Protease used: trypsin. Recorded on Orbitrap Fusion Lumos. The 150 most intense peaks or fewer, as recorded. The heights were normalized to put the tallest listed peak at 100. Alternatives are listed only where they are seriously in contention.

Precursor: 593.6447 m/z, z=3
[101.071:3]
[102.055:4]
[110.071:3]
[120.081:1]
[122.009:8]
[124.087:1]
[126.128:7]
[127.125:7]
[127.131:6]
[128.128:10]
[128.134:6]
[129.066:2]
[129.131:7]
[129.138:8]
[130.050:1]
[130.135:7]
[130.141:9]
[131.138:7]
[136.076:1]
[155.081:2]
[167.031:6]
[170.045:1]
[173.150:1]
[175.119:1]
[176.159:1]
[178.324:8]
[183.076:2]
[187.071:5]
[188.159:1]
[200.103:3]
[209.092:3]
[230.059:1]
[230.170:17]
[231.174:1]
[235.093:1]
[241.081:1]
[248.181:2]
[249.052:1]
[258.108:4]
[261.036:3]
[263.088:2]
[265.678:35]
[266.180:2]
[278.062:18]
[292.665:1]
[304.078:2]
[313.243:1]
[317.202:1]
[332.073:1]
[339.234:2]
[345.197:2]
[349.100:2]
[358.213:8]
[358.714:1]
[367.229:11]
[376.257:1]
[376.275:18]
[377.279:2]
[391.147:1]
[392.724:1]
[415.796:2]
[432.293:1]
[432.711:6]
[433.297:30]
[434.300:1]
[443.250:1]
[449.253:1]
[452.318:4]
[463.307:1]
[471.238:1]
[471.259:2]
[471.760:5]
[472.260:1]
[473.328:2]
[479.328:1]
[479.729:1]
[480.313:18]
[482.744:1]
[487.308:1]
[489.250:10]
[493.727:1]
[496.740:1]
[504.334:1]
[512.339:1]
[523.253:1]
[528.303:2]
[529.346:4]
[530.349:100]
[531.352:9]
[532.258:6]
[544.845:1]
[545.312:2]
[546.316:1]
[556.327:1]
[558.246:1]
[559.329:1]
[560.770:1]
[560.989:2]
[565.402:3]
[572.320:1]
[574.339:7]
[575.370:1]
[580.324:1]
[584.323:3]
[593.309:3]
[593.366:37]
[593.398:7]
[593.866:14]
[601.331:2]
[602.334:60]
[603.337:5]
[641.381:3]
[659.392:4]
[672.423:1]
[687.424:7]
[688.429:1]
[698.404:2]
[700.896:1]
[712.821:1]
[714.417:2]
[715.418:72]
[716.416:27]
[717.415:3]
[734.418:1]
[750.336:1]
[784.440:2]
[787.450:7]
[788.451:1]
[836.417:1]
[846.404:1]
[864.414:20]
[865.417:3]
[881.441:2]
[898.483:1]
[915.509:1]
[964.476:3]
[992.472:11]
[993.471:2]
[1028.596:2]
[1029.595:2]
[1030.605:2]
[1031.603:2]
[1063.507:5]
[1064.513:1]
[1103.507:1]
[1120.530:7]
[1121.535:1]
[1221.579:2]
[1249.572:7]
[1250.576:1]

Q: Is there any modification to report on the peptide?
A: Yes - a TMT 6/10/11-plex tag on the N-terminus, methylthio (MMTS) blocking on C6 and a TMT 6/10/11-plex tag on K13.

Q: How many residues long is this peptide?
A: It contains 13 residues.

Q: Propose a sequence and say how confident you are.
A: (+229.16)-DGSLIC(+45.99)QAGEPGK(+229.16), secure

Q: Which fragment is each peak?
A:
y3: 530.349
b5: 715.418
b4: 602.334
y3(2+): 265.678
y2: 433.297
b5 iso1: 716.416
b6: 864.414
y1: 376.275
internal C(+45.99)Q: 278.062
whole tag: 230.170
b7: 992.472
b3: 489.250
reporter: 128.128
reporter: 130.141
y3 iso1: 531.352
reporter: 129.138
reporter: 129.131
reporter: 126.128
y6: 787.450
b10: 1249.572
reporter: 127.125
reporter: 131.138
b9: 1120.530
a4: 574.339
a5: 687.424
reporter: 130.135
reporter: 127.131
reporter: 128.134
b4 iso1: 603.337
b8: 1063.507
internal GE: 187.071
y4: 659.392
immonium E: 102.055
internal AGE: 258.108
a7: 964.476
b6 iso1: 865.417
immonium Q: 101.071
b5 iso2: 717.415
y4-H2O: 641.381
internal QA: 200.103
b4-H2O: 584.323
a10: 1221.579
b1: 345.197
internal AG: 129.066
y3(2+) iso1: 266.180
internal C(+45.99)QA: 349.100
y1 iso1: 377.279
y5-H2O: 698.404
internal IC(+45.99): 263.088
b7 iso1: 993.471
internal PG: 155.081
b9-NH3: 1103.507
y3-H2O: 512.339
y2 iso1: 434.300
a6: 836.417
b10 iso1: 1250.576
b8 iso1: 1064.513
internal IC(+45.99)Q: 391.147
b3-H2O: 471.238
internal IC(+45.99)-CO: 235.093
y7: 915.509
y6 iso1: 788.451
b9 iso1: 1121.535
a5 iso1: 688.429
y7-NH3: 898.483
a1: 317.202
b6-H2O: 846.404
y7-H2O(2+): 449.253
whole tag iso1: 231.174

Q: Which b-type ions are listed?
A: b1, b3, b4, b5, b6, b7, b8, b9 and b10.

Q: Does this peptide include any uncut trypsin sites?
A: Zero missed sites.

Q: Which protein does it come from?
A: Myomesin 2 (Myom2, Q14BI5), residues 190 to 202.

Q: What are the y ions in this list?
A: y1, y2, y3, y4, y6 and y7.